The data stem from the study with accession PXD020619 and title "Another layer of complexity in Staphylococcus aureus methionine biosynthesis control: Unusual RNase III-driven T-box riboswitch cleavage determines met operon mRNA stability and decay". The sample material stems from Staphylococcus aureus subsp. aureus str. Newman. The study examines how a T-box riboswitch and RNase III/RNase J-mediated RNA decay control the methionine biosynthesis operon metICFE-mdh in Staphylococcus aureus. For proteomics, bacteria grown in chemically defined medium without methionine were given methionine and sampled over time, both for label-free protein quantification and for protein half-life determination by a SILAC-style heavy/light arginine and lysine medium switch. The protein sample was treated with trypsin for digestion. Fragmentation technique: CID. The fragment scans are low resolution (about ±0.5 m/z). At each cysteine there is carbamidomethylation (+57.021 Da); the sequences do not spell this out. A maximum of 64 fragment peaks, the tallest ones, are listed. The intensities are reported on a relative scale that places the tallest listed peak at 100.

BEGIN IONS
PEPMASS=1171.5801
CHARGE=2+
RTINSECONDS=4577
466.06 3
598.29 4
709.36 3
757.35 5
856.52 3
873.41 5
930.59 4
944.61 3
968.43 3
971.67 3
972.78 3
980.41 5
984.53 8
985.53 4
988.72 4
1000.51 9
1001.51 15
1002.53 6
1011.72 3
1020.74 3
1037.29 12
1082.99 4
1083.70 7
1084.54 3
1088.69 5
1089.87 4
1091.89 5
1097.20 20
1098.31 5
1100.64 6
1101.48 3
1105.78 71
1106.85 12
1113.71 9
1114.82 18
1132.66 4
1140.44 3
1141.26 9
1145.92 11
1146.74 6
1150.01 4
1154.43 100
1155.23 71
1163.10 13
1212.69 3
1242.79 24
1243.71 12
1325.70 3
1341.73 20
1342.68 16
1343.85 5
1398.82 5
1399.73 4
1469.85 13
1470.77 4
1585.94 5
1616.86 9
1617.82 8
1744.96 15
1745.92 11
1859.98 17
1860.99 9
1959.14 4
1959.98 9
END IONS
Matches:
1. FRPINENELEVGAFKDVNHN | firm
Mods: none
Calculated monoisotopic mass: 2341.1451 Da
Backbone bonds with an ion: 13 of 19
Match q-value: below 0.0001
Protein match: Uncharacterized protein (NWMN_0685, A0A0H3K7J3)
Measured neutral mass: 2341.146 Da
Order taken from the database: F1-E6, N7-E8
Peak identities:
| m/z | ion |
|---|---|
| 1105.78 | b(19)^2 |
| 1242.79 | b(10) |
| 1341.73 | b(11) |
| 1859.98 | b(16) |
| 1342.68 | y(12) |
| 1001.51 | y(9) |
| 1744.96 | b(15) |
| 1469.85 | b(13) |
| 1243.71 | b(10) iso1 |
| 1037.29 | b(18)^2 |
| 1745.92 | b(15) iso1 |
| 1113.71 | b(9) |
| 1860.99 | b(16) iso1 |
| 1000.51 | b(8) |
| 1616.86 | b(14) |
| 984.53 | y(9)-NH3 |
| 1617.82 | b(14) iso1 |
| 1083.70 | y(10)-NH3 |
| 1100.64 | y(10) |
| 1002.53 | y(9) iso1 |
| 1398.82 | b(12) |
| 1585.94 | y(14) |
| 873.41 | y(7) |
| 757.35 | b(6) |
| 1343.85 | y(12) iso1 |
| 1470.77 | b(13) iso1 |
| 1399.73 | b(12) iso1 |
| 930.59 | b(16)^2 |
| 1959.14 | b(17) |
| 598.29 | y(5) |
| 985.53 | y(9)-NH3 iso1 |
| 856.52 | y(7)-NH3 |
| 1325.70 | y(12)-NH3 |
| 944.61 | y(8) |
| 1212.69 | y(11)-NH3 |
| 709.36 | y(6)-NH3 |
| 1084.54 | y(10)-NH3 iso1 |
| 1101.48 | y(10) iso1 |